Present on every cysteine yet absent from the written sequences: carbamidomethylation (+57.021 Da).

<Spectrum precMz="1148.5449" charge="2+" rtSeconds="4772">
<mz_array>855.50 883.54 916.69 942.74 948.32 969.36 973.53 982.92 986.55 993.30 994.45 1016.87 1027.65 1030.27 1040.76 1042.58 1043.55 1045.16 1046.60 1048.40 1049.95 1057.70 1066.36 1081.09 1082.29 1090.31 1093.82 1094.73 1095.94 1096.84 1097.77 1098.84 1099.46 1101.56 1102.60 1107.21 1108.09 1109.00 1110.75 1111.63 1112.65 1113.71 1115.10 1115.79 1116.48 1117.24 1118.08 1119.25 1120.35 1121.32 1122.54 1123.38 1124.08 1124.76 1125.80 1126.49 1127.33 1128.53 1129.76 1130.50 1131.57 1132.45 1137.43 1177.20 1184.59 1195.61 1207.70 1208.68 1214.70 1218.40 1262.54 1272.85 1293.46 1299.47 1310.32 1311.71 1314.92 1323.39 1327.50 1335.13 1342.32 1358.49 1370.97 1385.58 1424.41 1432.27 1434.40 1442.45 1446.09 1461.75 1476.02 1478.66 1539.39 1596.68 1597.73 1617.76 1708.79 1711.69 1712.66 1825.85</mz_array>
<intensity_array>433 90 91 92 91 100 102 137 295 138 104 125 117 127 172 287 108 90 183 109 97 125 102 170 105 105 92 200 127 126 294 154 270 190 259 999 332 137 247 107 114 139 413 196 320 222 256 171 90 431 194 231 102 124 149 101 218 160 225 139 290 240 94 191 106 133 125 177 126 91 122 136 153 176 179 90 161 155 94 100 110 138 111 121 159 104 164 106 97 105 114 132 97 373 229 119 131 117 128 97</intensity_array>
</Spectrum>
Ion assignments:
* 855.50 = y8
* 986.55 = y9
* 1101.56 = y10
* 1214.70 = y11
* 969.36 = b8
* 1195.61 = b10
* 1708.79 = b15
ID: SSDLYQCDLLDMPAVAQLEK
Estimated probability: 0.90
Other possibilities: none found
PTMs: only the fixed ones
Elemental formula: C98H158N24O35S2
Precursor error: -0.5 ppm
Matched intensity: 8%
Bonds covered: 6 of 19
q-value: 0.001
Measured neutral mass: 2295.075 Da

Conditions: Cleavage enzyme: trypsin. Note that fragmentation was by CID. The fragment scans are low resolution (about ±0.5 m/z).